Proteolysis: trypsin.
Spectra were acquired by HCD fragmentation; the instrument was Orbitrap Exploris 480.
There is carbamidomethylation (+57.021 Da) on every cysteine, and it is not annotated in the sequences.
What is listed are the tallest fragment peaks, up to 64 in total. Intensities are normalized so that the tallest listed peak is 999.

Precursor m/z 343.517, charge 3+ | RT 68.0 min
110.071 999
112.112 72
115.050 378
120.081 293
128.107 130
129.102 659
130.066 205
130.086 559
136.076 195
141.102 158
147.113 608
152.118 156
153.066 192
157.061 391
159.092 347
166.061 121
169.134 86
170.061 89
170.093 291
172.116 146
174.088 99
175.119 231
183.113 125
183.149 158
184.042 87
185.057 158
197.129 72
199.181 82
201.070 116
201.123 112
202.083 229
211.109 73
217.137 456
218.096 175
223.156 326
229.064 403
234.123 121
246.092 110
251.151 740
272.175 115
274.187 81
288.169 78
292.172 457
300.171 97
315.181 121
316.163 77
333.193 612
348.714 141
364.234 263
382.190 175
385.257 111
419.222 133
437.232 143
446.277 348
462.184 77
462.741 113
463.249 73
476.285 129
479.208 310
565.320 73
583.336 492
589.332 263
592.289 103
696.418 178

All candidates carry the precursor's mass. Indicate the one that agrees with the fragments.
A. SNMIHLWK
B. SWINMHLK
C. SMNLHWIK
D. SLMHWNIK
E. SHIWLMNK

Choice A (SNMIHLWK).

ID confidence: 99%
Matched peaks: 147.113 y1 +K, 333.193 y2 +W, 446.277 y3 +L, 583.336 y4 +H, 292.172 y4²⁺, 696.418 y5 +I, 348.714 y5²⁺, 202.083 b2 +SN, 129.102 y1-H2O, 130.086 y1-NH3, 315.181 y2-H2O, 316.163 y2-NH3, 462.741 y7-NH3²⁺, 185.057 b2-NH3, 174.088 a2, 364.234 IHL internal, 382.190 MIH internal, 437.232 HLW internal, 110.071 immonium H, 159.092 immonium W